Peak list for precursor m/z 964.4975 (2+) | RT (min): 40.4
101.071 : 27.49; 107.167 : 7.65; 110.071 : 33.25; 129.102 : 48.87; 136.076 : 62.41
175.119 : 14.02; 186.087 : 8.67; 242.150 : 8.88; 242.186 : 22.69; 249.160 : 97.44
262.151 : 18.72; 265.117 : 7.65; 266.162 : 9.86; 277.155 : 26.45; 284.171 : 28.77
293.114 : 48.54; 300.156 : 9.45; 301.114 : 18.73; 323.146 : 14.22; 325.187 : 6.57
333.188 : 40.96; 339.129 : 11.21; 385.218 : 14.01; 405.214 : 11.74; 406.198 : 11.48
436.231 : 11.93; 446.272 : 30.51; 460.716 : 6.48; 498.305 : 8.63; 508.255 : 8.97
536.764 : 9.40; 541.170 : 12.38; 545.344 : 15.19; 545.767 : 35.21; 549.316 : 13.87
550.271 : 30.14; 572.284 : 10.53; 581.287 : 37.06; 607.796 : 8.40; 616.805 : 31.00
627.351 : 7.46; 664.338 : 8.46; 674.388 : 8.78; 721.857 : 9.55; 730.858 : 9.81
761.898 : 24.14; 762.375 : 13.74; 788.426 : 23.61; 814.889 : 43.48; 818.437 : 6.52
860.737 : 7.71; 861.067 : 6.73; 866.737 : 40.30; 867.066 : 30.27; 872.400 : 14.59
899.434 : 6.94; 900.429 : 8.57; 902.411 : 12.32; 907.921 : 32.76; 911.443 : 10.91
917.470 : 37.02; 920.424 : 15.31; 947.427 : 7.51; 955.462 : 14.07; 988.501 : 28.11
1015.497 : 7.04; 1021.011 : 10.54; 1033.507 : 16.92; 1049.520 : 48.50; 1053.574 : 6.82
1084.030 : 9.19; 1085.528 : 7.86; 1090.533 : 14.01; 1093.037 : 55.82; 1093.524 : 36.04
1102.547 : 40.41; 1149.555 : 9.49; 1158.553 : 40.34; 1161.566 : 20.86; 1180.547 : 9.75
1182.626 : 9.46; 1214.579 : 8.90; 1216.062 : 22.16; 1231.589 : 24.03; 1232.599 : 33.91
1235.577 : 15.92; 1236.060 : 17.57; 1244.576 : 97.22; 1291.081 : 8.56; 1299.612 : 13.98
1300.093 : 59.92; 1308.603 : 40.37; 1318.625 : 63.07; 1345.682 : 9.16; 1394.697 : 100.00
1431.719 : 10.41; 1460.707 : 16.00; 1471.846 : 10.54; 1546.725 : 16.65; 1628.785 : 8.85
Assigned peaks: 175.119: y1 +R; 549.316: y4 +FNI; 664.338: y5 +D; 1053.574: y8 +YLL; 1182.626: y9 +E; 1394.697: y11 +PD; 761.898: y12++ +K; 818.437: y13++ +I; 293.114: b2 +YE; 406.198: b3 +I; 385.218: y3-NH3; 265.117: a2; 136.076: imm Y
Possible peptides:
1. YEIKPDEYLLDFNIR [90%]
Chemical formula: C90H134N20O27
Intensity explained: 15%
Cleavages seen: 8 of 14
Looks chimeric with: ANHINPDGTLGAALDISENAENEVIASR (3+), giving 186.087: b2; 262.151: y2; 323.146: b3; 333.188: y3; 436.231: b4; 446.272: y4; 545.344: y5; 550.271: b5; 674.388: y6; 788.426: y7; 917.470: y8; 920.424: b9; 988.501: y9; 1033.507: b10; 1090.533: b11; 1102.547: y10; 1161.566: b12; 1231.589: y11; 1232.599: b13; 1318.625: y12; 1345.682: b14; 1460.707: b15

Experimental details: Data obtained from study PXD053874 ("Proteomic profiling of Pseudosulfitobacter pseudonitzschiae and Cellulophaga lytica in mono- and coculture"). Species in the dataset: Cellulophaga lytica and Pseudosulfitobacter pseudonitzschiae. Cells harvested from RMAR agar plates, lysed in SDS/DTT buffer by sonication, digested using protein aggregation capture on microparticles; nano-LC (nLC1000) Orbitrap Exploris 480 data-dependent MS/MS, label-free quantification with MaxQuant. The sample: material: cells from agar colonies; medium: RMAR agar (1.2% agar). The protease here was trypsin. Mass spectrometer Orbitrap Exploris 480, fragmentation HCD.